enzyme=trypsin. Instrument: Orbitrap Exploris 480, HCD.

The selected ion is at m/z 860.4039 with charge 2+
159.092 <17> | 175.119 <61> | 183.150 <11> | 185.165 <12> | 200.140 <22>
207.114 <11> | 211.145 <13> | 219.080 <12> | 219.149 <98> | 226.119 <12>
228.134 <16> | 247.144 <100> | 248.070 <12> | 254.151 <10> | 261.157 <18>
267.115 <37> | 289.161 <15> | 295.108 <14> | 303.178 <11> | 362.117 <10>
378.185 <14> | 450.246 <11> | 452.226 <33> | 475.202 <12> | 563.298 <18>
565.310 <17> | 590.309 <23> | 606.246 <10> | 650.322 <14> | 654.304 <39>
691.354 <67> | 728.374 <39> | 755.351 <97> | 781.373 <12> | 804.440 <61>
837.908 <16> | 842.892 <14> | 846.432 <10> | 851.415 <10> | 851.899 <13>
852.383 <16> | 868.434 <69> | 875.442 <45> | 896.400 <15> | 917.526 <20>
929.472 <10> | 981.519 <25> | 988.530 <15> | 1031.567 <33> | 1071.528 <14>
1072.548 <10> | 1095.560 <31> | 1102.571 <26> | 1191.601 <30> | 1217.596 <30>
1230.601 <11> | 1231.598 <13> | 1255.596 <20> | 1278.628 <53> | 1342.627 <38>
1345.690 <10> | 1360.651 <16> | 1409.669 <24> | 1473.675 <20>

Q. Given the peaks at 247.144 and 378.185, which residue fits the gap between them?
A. The peaks are 131.041 apart, matching methionine (M) with residue mass 131.040.

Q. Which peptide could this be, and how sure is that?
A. VFMSC[Carbamidomethyl]NLITGM[Oxidation]FQR
How sure: 0.99

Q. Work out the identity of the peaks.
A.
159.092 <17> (n/a) | 175.119 <61> (y1+) | 183.150 <11> (n/a) | 185.165 <12> (n/a) | 200.140 <22> (int NL-CO)
207.114 <11> (n/a) | 211.145 <13> (n/a) | 219.080 <12> (int MS) | 219.149 <98> (a2+) | 226.119 <12> (n/a)
228.134 <16> (int NL) | 247.144 <100> (b2+) | 248.070 <12> (int SC[Carbamidomethyl]) | 254.151 <10> (n/a) | 261.157 <18> (n/a)
267.115 <37> (n/a) | 289.161 <15> (n/a) | 295.108 <14> (n/a) | 303.178 <11> (y2+) | 362.117 <10> (n/a)
378.185 <14> (b3+) | 450.246 <11> (y3+) | 452.226 <33> (n/a) | 475.202 <12> (n/a) | 563.298 <18> (n/a)
565.310 <17> (n/a) | 590.309 <23> (y5-CH4SO+) | 606.246 <10> (n/a) | 650.322 <14> (n/a) | 654.304 <39> (y5+)
691.354 <67> (y6-CH4SO+) | 728.374 <39> (n/a) | 755.351 <97> (y6+) | 781.373 <12> (n/a) | 804.440 <61> (y7-CH4SO+)
837.908 <16> (n/a) | 842.892 <14> (n/a) | 846.432 <10> (n/a) | 851.415 <10> (n/a) | 851.899 <13> (p-NH3++)
852.383 <16> (b7+) | 868.434 <69> (y7+) | 875.442 <45> (n/a) | 896.400 <15> (n/a) | 917.526 <20> (y8-CH4SO+)
929.472 <10> (n/a) | 981.519 <25> (y8+) | 988.530 <15> (n/a) | 1031.567 <33> (y9-CH4SO+) | 1071.528 <14> (n/a)
1072.548 <10> (n/a) | 1095.560 <31> (y9+) | 1102.571 <26> (n/a) | 1191.601 <30> (y10-CH4SO+) | 1217.596 <30> (n/a)
1230.601 <11> (n/a) | 1231.598 <13> (n/a) | 1255.596 <20> (y10+) | 1278.628 <53> (y11-CH4SO+) | 1342.627 <38> (y11+)
1345.690 <10> (n/a) | 1360.651 <16> (n/a) | 1409.669 <24> (y12-CH4SO+) | 1473.675 <20> (y12+)